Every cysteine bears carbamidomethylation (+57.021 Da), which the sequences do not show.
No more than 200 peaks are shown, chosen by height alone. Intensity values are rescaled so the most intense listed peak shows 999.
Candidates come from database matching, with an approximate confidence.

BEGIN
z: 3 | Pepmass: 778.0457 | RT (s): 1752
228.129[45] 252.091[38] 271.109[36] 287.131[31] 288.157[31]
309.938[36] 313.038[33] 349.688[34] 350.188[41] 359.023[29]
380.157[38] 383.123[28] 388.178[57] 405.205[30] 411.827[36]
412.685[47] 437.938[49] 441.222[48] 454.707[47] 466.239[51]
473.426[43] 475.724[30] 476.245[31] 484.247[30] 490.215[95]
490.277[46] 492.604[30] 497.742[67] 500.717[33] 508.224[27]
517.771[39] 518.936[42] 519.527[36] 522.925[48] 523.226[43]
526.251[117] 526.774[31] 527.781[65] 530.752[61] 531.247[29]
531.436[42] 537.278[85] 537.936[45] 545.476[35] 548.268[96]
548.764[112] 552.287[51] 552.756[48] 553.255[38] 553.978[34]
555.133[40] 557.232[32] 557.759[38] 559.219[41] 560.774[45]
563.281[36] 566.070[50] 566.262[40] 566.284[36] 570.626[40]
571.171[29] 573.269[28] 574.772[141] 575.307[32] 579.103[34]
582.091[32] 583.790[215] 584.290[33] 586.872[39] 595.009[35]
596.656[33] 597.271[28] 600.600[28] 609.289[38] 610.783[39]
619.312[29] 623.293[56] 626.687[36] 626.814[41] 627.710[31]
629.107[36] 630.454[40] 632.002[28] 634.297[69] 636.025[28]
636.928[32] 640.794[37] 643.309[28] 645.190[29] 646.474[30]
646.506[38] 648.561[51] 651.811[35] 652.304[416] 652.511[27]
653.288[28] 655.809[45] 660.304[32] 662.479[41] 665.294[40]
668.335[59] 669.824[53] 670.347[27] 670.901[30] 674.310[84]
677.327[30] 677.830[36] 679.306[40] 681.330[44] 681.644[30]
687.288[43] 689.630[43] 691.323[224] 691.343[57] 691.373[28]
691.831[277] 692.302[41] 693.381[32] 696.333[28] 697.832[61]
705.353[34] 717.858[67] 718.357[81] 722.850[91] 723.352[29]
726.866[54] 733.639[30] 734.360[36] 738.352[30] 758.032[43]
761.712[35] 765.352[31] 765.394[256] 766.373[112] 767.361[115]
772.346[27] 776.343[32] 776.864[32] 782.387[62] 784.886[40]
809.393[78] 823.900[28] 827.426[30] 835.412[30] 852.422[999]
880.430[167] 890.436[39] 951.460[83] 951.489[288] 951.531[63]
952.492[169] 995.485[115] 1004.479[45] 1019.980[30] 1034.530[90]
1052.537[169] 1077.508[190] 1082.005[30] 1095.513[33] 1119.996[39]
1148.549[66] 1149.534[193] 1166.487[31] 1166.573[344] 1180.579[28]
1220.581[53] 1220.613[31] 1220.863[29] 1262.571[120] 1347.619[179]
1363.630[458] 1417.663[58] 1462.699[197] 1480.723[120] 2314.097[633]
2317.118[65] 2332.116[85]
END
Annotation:
288.157 → internal TVS
405.205 → b8^2
466.239 → b5
476.245 → y8^2
497.742 → b10^2
517.771 → y9-H2O^2
526.774 → y9^2
537.278 → y4
548.268 → b11^2
574.772 → b12-H2O^2
583.790 → b12^2
584.290 → b12^2+i
619.312 → y11^2
634.297 → y5-H2O
640.794 → b13^2
652.304 → y5
669.824 → y12^2
681.330 → b7
691.323 → b14^2
691.831 → b14^2+i
717.858 → y13-H2O^2
718.357 → y13-NH3^2
726.866 → y13^2
765.394 → y6
809.393 → b8
835.412 → y7-NH3
852.422 → y7
880.430 → b9
890.436 → y16^2
951.489 → y8
952.492 → y8+i
1004.479 → y19-NH3^2
1019.980 → b20-H2O^2
1034.530 → y9-H2O
1052.537 → y9
1077.508 → b11-H2O
1095.513 → b11
1148.549 → b12-H2O
1149.534 → b12-NH3
1166.573 → b12
1220.581 → y11-NH3
1262.571 → b13-H2O
1363.630 → b14-H2O
1462.699 → b15-H2O
1480.723 → b15
Plausible peptides:
- AVHTGSQQANTANTVSLDAW[Trp->Kynurenin]TR, 85%
- none of these, 15%
Error: -2.2 ppm
Bond coverage: 14 of 21
Source protein: TonB-dependent receptor (CCNA_03023, A0A0H3CAJ6)
Location: 641-662
Neutral mass: 2331.115 Da
Residues the ladder does not order: A1-G5, A19-R22

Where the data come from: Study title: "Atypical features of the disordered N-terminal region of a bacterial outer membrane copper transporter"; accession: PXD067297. Sample species: Caulobacter vibrioides NA1000. Proteolysis: trypsin. For these measurements the instrument was timsTOF Pro.